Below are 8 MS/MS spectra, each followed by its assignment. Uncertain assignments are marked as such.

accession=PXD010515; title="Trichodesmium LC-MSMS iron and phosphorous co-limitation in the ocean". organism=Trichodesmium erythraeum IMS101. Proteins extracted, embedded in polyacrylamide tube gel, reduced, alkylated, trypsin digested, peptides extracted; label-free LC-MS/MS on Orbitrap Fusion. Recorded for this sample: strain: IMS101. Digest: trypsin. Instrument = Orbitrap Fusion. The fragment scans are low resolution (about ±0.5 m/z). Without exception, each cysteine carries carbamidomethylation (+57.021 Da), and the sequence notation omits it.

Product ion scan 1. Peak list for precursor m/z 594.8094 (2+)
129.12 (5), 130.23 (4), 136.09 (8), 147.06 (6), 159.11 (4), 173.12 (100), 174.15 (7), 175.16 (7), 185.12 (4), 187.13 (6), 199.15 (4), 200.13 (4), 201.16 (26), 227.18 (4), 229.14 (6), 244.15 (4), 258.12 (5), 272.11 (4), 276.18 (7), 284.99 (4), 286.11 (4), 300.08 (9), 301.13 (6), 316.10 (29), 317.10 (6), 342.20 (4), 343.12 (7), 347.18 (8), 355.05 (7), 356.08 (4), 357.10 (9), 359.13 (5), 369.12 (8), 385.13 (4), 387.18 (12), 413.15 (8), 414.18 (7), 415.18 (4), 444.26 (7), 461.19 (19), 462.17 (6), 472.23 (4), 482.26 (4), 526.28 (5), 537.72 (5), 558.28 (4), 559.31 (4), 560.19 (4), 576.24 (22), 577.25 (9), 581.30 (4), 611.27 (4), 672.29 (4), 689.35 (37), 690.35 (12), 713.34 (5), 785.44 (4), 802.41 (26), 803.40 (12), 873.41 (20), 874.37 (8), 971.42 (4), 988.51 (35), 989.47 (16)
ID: SLDALLDNAEK
Reliability: near certain
Alternative assignments: n/a
Mass error: +0.7 ppm
Share of listed intensity explained: 72%
Labelled peaks: {"173.12": "a(2)", "689.35": "y(6)", "988.51": "y(9)", "316.10": "b(3)", "802.41": "y(7)", "201.16": "b(2)", "576.24": "y(5)", "873.41": "y(8)", "461.19": "y(4)", "989.47": "y(9) isotope", "387.18": "b(4)", "803.40": "y(7) isotope", "690.35": "y(6) isotope", "577.25": "y(5) isotope", "369.12": "b(4)-H2O", "874.37": "y(8) isotope", "347.18": "y(3)", "276.18": "y(2)", "444.26": "y(4)-NH3", "147.06": "y(1)", "462.17": "y(4) isotope", "129.12": "y(1)-H2O", "258.12": "y(2)-H2O", "359.13": "a(4)", "482.26": "b(5)-H2O", "472.23": "a(5)", "785.44": "y(7)-NH3", "971.42": "y(9)-NH3", "672.29": "y(6)-NH3", "558.28": "y(5)-H2O"}

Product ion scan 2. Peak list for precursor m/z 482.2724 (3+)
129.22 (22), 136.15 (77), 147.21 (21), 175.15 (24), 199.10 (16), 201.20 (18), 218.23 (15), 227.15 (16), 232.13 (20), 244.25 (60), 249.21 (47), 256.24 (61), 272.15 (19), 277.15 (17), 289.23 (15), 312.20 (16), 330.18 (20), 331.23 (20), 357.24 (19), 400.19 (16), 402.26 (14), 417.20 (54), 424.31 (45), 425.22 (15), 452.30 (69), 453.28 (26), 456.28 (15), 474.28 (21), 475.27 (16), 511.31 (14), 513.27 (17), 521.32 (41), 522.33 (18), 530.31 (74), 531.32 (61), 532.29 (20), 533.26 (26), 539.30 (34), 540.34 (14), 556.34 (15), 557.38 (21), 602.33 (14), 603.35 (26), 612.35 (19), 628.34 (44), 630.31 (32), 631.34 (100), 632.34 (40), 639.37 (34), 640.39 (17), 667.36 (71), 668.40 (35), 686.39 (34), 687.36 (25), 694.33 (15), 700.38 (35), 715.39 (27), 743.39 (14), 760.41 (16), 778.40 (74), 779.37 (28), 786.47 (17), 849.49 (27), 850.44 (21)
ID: RVPVSQFTLQNR
Reliability: near certain
Alternative assignments: n/a
Mass error: +0.5 ppm
Share of listed intensity explained: 43%
Labelled peaks: {"631.34": "y(5)", "778.40": "y(6)", "530.31": "y(4)", "667.36": "b(6)", "452.30": "b(4)", "256.24": "b(2)", "417.20": "y(3)", "521.32": "b(5)-H2O", "632.34": "y(5) isotope", "668.40": "b(6) isotope", "539.30": "b(5)", "779.37": "y(6) isotope", "453.28": "b(4) isotope", "175.15": "y(1)", "272.15": "y(2)-NH3", "513.27": "y(4)-NH3", "400.19": "y(3)-NH3", "289.23": "y(2)", "540.34": "b(5) isotope", "511.31": "a(5)"}

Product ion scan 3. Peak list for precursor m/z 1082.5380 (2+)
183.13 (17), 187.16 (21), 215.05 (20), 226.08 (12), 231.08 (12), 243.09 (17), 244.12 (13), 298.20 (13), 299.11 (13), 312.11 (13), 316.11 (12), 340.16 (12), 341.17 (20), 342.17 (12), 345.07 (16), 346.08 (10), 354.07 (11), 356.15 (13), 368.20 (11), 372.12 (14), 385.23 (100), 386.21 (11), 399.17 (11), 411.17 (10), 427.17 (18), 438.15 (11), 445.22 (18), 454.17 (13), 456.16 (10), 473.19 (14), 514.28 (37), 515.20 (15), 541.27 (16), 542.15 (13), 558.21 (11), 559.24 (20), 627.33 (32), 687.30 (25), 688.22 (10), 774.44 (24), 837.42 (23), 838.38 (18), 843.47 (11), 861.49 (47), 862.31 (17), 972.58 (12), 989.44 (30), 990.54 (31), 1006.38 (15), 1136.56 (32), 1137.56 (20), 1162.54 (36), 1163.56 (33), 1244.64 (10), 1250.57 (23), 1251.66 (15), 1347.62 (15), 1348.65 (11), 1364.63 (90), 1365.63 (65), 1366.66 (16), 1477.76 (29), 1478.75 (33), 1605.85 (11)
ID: DVTENQINNFQSFLEPLR
Reliability: near certain
Alternative assignments: n/a
Mass error: +0.8 ppm
Share of listed intensity explained: 62%
Labelled peaks: {"385.23": "y(3)", "1364.63": "y(11)", "1365.63": "y(11) isotope", "861.49": "y(7)", "514.28": "y(4)", "627.33": "y(5)", "1136.56": "y(9)", "989.44": "y(8)", "1477.76": "y(12)", "687.30": "b(6)", "774.44": "y(6)", "1250.57": "y(10)", "187.16": "a(2)", "559.24": "b(5)", "215.05": "b(2)", "1137.56": "y(9) isotope", "427.17": "b(4)-H2O", "445.22": "b(4)", "862.31": "y(7) isotope", "541.27": "b(5)-H2O", "1251.66": "y(10) isotope", "1347.62": "y(11)-NH3", "515.20": "y(4) isotope", "298.20": "b(3)-H2O", "972.58": "y(8)-NH3", "316.11": "b(3)", "1348.65": "y(11)-NH3 isotope", "843.47": "y(7)-H2O", "1605.85": "y(13)", "368.20": "y(3)-NH3", "386.21": "y(3) isotope", "688.22": "b(6) isotope"}

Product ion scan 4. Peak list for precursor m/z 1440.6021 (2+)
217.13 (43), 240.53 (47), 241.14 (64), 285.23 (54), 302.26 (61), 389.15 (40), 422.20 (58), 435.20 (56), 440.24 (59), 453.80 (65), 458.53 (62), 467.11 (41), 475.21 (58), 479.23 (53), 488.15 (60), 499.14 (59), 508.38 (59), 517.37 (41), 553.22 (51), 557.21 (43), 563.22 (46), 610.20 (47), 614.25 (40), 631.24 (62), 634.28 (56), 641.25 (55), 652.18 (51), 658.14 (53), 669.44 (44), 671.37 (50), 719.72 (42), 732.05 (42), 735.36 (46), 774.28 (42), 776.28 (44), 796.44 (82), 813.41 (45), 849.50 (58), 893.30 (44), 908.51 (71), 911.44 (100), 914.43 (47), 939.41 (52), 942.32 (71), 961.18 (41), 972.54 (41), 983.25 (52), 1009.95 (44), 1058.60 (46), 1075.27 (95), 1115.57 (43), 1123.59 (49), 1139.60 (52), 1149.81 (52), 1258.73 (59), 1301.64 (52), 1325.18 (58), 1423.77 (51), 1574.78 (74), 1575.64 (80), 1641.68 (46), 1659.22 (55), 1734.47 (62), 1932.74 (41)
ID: GMEDGIDEGM[Oxidation]SAVTGQFDIDWGDYQK
Reliability: long shot
Alternative assignments: GM[Oxidation]EDGIDEGMSAVTGQFDIDWGDYQK - long shot
The site of the modification is ambiguous.
Labelled peaks (first sequence): {"911.44": "y(7)", "796.44": "y(6)", "1139.60": "y(9)", "553.22": "y(4)", "610.20": "y(5)"}

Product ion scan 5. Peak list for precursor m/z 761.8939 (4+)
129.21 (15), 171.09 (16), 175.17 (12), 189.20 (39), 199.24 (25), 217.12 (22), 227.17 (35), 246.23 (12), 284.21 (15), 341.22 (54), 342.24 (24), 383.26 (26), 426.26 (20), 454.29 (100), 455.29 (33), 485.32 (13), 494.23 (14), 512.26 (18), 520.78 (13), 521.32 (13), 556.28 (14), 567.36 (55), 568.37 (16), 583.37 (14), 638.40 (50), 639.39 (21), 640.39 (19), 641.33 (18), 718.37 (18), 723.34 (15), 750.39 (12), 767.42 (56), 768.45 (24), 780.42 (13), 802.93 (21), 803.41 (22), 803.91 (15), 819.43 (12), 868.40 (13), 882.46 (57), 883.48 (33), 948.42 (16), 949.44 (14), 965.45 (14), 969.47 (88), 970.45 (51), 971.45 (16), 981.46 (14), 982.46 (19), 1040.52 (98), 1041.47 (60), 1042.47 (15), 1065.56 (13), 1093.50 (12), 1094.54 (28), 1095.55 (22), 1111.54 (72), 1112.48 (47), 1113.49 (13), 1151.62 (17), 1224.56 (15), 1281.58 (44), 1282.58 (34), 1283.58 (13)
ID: SEPENLGPDLEKVELIGLAASDEAIAHAR
Reliability: near certain
Alternative assignments: n/a
Mass error: +0.1 ppm
Share of listed intensity explained: 69%
Labelled peaks: {"454.29": "y(4)", "1040.52": "y(10)", "969.47": "y(9)", "1111.54": "y(11)", "1041.47": "y(10) isotope", "882.46": "y(8)", "767.42": "y(7)", "567.36": "y(5)", "970.45": "y(9) isotope", "638.40": "y(6)", "1112.48": "y(11) isotope", "1281.58": "y(13)", "189.20": "a(2)", "1282.58": "y(13) isotope", "455.29": "y(4) isotope", "883.48": "y(8) isotope", "1094.54": "y(11)-NH3", "383.26": "y(3)", "768.45": "y(7) isotope", "1095.55": "y(11)-NH3 isotope", "217.12": "b(2)", "639.39": "y(6) isotope", "568.37": "y(5) isotope", "284.21": "y(5) 2+", "1224.56": "y(12)", "556.28": "y(11) 2+", "520.78": "y(10) 2+", "485.32": "y(9) 2+", "868.40": "y(17) 2+ or y(25) 3+", "246.23": "y(2)", "819.43": "y(16) 2+", "750.39": "y(7)-NH3", "1093.50": "y(11)-H2O", "175.17": "y(1)"}

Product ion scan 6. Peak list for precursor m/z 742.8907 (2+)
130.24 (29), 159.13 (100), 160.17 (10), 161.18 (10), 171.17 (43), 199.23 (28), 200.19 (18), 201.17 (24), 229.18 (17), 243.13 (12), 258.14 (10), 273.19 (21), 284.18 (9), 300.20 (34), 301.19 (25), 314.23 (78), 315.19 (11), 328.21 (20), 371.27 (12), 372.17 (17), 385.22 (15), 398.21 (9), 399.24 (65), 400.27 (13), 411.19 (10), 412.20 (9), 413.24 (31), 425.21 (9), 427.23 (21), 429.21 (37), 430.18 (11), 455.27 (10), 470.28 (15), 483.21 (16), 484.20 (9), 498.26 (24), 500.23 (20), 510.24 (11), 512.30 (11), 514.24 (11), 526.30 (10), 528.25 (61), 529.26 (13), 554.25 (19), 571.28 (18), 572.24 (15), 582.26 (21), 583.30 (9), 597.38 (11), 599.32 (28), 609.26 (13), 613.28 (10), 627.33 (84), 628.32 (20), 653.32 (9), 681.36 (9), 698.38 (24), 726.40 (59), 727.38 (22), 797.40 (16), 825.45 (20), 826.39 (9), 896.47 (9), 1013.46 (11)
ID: VVDLAEVVAQNWAA
Reliability: near certain
Alternative assignments: n/a
Mass error: -0.2 ppm
Share of listed intensity explained: 47%
Labelled peaks: {"159.13": "imm W", "627.33": "b(6)", "314.23": "b(3)", "399.24": "a(4)", "726.40": "b(7)", "171.17": "a(2)", "199.23": "b(2)", "599.32": "a(6)", "498.26": "b(5)", "727.38": "b(7) isotope", "427.23": "b(4)", "825.45": "b(8)", "628.32": "b(6) isotope", "571.28": "y(5)-H2O", "470.28": "a(5)", "609.26": "b(6)-H2O", "896.47": "b(9)", "826.39": "b(8) isotope"}

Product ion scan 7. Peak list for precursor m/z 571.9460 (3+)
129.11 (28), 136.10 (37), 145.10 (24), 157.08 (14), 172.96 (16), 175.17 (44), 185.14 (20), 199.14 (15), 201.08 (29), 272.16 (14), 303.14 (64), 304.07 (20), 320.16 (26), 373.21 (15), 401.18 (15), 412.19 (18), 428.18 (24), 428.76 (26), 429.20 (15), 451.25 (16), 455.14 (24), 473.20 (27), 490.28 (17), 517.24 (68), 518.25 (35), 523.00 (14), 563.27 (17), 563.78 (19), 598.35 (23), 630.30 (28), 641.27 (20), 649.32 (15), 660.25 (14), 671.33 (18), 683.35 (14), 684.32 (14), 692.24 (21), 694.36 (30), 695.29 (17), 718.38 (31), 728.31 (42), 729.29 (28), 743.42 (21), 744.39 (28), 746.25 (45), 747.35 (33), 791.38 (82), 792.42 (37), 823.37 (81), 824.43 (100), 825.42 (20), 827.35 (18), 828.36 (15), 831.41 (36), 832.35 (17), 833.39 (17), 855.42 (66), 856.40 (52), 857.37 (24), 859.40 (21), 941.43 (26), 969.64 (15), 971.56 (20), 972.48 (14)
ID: RDNSVSSLPSFTTM[Oxidation]R
Reliability: very likely
Alternative assignments: n/a
Mass error: +0.6 ppm
Share of listed intensity explained: 19%
Labelled peaks: {"855.42": "y(7)", "746.25": "b(7)", "175.17": "y(1)", "129.11": "a(1)", "473.20": "b(4)", "428.18": "y(7) 2+", "455.14": "b(4)-H2O", "859.40": "b(8)", "641.27": "b(6)-H2O", "671.33": "y(5)", "272.16": "b(2)", "157.08": "y(1)-H2O"}

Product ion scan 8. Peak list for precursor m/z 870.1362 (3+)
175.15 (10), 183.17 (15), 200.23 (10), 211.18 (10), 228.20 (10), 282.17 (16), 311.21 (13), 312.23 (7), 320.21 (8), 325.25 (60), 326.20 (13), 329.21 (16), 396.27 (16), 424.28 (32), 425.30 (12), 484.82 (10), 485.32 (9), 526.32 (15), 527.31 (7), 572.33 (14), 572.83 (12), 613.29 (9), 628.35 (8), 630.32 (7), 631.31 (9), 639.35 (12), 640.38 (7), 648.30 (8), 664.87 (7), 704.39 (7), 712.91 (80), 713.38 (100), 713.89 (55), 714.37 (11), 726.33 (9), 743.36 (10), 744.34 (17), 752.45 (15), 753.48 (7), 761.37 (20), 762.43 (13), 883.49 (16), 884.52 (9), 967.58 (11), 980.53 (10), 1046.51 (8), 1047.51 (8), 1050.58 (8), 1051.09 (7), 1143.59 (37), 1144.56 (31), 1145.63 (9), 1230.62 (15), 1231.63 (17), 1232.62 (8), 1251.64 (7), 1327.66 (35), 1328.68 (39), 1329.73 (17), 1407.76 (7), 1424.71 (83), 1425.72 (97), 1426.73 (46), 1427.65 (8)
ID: ITNIDGFPINVPPSPYMLLTLHR
Reliability: near certain
Alternative assignments: n/a
Mass error: -0.6 ppm
Share of listed intensity explained: 42%
Labelled peaks: {"713.38": "y(12) 2+", "1424.71": "y(12)", "1143.59": "y(9)", "1327.66": "y(11)", "424.28": "b(4)-H2O", "1144.56": "y(9) isotope", "761.37": "b(7)", "744.34": "b(7)-NH3", "883.49": "y(7)", "329.21": "b(3)", "1230.62": "y(10)", "752.45": "y(6)", "526.32": "y(4)", "572.33": "y(9) 2+", "311.21": "b(3)-H2O or y(5)-H2O 2+", "639.35": "y(5)", "743.36": "b(7)-H2O", "175.15": "y(1)", "884.52": "y(7) isotope", "1046.51": "y(8)", "320.21": "y(5) 2+", "1407.76": "y(12)-NH3"}